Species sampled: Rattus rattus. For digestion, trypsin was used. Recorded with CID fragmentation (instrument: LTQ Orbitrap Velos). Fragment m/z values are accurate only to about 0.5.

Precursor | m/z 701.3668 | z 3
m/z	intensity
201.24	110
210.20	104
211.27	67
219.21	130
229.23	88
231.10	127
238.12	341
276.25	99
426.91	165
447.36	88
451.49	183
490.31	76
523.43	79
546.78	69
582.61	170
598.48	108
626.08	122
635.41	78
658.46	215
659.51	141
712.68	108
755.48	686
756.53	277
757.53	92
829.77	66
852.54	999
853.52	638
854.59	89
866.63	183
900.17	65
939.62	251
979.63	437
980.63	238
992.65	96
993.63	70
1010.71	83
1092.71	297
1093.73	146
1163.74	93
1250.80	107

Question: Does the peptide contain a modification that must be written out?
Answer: Yes: an iTRAQ 8-plex tag on the N-terminus and dioxidation on W1.

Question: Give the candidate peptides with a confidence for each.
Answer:
#1 [+304.2054]-W[+31.9898]LDDLLASPPPNSGGAR, 85%

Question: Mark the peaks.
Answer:
* 852.54 = y9
* 755.48 = y8
* 853.52 = y9 M+1
* 979.63 = b5
* 1092.71 = b6
* 756.53 = y8 M+1
* 939.62 = y10
* 980.63 = b5 M+1
* 658.46 = y7
* 866.63 = b4
* 582.61 = b7(2+)
* 426.91 = y9(2+)
* 1093.73 = b6 M+1
* 626.08 = b8(2+)
* 1250.80 = b8
* 992.65 = y11-18
* 1163.74 = b7
* 229.23 = y2-17
* 447.36 = y5
* 1010.71 = y11
* 523.43 = b1
* 490.31 = b5(2+)

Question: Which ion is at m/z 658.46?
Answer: Ion y7 is the peak at m/z 658.46: the last 7 residues (PNSGGAR), charge 1+.

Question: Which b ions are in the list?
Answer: b1, b4, b5, b6, b7 and b8.